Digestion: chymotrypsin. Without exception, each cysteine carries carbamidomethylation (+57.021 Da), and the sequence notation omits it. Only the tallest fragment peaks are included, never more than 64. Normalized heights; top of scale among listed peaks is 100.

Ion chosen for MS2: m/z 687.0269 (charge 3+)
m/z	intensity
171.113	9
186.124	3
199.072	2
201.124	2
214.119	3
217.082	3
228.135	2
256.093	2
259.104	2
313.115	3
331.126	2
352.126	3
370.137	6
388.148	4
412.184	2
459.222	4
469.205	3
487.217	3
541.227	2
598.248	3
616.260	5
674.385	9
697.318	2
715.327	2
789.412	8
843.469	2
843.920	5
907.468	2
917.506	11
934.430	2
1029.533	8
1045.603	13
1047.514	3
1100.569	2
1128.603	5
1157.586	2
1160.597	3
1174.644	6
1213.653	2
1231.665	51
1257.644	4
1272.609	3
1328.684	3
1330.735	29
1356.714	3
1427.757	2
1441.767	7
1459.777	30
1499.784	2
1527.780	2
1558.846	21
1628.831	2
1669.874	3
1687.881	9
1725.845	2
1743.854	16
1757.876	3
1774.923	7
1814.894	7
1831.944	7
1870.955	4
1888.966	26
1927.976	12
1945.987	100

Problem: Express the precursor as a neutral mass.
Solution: With 1.00728 as the proton mass, (m/z − 1.00728) × 3 = 2058.059 Da.

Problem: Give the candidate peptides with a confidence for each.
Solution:
  IGGGSEVEVGEKKDRVTDAL | 99%

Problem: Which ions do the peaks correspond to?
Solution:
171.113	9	b2
186.124	3	unassigned
199.072	2	int SE-H2O
201.124	2	int VT
214.119	3	unassigned
217.082	3	int SE
228.135	2	b3
256.093	2	unassigned
259.104	2	int GGGS
313.115	3	unassigned
331.126	2	int GGSE
352.126	3	unassigned
370.137	6	unassigned
388.148	4	unassigned
412.184	2	unassigned
459.222	4	unassigned
469.205	3	unassigned
487.217	3	unassigned
541.227	2	unassigned
598.248	3	unassigned
616.260	5	unassigned
674.385	9	y6
697.318	2	unassigned
715.327	2	unassigned
789.412	8	y7
843.469	2	unassigned
843.920	5	unassigned
907.468	2	y17-H2O 2+
917.506	11	y8
934.430	2	unassigned
1029.533	8	unassigned
1045.603	13	y9
1047.514	3	unassigned
1100.569	2	unassigned
1128.603	5	unassigned
1157.586	2	unassigned
1160.597	3	unassigned
1174.644	6	y10
1213.653	2	y11-H2O
1231.665	51	y11
1257.644	4	unassigned
1272.609	3	unassigned
1328.684	3	unassigned
1330.735	29	y12
1356.714	3	unassigned
1427.757	2	unassigned
1441.767	7	y13-H2O
1459.777	30	y13
1499.784	2	unassigned
1527.780	2	unassigned
1558.846	21	y14
1628.831	2	unassigned
1669.874	3	y15-H2O
1687.881	9	y15
1725.845	2	unassigned
1743.854	16	unassigned
1757.876	3	unassigned
1774.923	7	y16
1814.894	7	unassigned
1831.944	7	y17
1870.955	4	y18-H2O
1888.966	26	y18
1927.976	12	b19
1945.987	100	y19